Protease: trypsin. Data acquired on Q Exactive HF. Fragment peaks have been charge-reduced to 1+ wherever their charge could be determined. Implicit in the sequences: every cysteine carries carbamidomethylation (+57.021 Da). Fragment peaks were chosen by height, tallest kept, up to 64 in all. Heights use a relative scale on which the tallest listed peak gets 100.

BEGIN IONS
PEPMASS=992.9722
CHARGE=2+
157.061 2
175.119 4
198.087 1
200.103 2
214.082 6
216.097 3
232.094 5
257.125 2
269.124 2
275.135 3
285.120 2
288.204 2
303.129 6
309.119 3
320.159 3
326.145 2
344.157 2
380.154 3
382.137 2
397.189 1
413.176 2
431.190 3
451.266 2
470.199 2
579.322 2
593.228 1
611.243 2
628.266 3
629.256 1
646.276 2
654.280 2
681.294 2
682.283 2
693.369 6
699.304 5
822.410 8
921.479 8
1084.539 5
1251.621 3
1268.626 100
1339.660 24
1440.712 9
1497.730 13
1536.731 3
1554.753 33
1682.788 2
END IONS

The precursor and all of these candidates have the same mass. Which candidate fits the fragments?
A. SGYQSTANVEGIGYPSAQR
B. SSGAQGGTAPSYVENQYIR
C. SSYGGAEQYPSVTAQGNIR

Which one? B, SSGAQGGTAPSYVENQYIR. Count of matched b and y ions: 2 for A, 17 for B and 2 for C.

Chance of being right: 99%
Annotated peaks: 157.06 -> b2-H2O, 175.12 -> y1, 198.09 -> int. SGA-H2O, 200.10 -> int. AQ, 214.08 -> b3-H2O, 216.10 -> int. SGA, 232.09 -> b3, 257.13 -> int. GAQ, 275.14 -> a4, 285.12 -> b4-H2O, 288.20 -> y2, 303.13 -> b4, 344.16 -> int. SGAQ, 413.18 -> b5-H2O, 431.19 -> b5, 451.27 -> y3, 470.20 -> b6-H2O, 579.32 -> y4, 628.27 -> b8-H2O, 629.26 -> b8-NH3, 646.28 -> b8, 693.37 -> y5, 699.30 -> b9-H2O, 822.41 -> y6, 921.48 -> y7, 1084.54 -> y8, 1268.63 -> y10, 1339.66 -> y11, 1440.71 -> y12, 1497.73 -> y13, 1536.73 -> y14-H2O, 1554.75 -> y14